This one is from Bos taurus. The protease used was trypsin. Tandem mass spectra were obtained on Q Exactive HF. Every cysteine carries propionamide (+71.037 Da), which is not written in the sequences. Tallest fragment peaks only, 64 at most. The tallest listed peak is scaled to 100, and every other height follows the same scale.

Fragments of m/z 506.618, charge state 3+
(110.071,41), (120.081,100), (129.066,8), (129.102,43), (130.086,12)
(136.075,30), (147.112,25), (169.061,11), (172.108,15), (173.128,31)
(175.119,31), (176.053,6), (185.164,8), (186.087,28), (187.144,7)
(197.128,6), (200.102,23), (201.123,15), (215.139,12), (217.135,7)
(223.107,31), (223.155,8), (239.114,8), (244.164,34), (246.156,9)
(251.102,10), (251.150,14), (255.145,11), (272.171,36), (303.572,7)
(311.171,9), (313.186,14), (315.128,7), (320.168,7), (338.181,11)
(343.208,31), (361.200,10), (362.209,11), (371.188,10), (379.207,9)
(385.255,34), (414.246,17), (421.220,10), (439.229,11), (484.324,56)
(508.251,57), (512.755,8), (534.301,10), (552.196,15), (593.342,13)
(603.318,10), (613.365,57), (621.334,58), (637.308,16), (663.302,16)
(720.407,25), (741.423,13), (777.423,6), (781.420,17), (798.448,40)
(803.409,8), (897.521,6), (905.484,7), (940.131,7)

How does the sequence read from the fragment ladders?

Neutral precursor mass: 1516.832 Da, from m/z 506.618 at charge 3+.

y series (read from the C-terminus; start 19.018, water plus a proton):
y1 175.119: +156.101 = R
y2 272.171: +97.052 = P
y3 385.255: +113.084 = L/I
y4 484.324: +99.069 = V
y5 613.365: +129.041 = E
y6 741.423: +128.058 = Q
y7 798.448: +57.025 = G
y8 897.521: +99.073 = V
End of the y ladder to MH+: 620.32 = unidentified residues

b ladder (N-terminus first), start = proton (1.007):
b2 251.150: +250.143 = a gap (could be H + L/I, in either order)
b3 379.207: +128.057 = Q
b4 508.251: +129.044 = E
b5 621.334: +113.083 = L/I
b6 720.407: +99.073 = V
b7 777.423: +57.016 = G
b8 905.484: +128.061 = Q

These steps get as far as [250.143 Da]QELVGQEVLPR, leaving the gaps open. L = Leu or Ile.

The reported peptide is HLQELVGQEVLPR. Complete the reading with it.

HL weighs 250.143, for the gap of 250.143.
The peptide's calculated mass is 1516.836 Da.

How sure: 99%
Peak annotations:
ion	m/z
b5	621.33
b4	508.25
y5	613.37
y4	484.32
immonium H	110.07
y7	798.45
y2	272.17
y3	385.26
y1	175.12
int(GQ)	186.09
b6	720.41
y7-NH3	781.42
b2	251.15
a5	593.34
y6	741.42
y2-NH3	255.15
y6-H2O^2+	362.21
b3-H2O	361.20
b5-H2O	603.32
b5^2+	311.17
b3	379.21
a2	223.16
int(GQE)	315.13
b8	905.48
y8	897.52
b7	777.42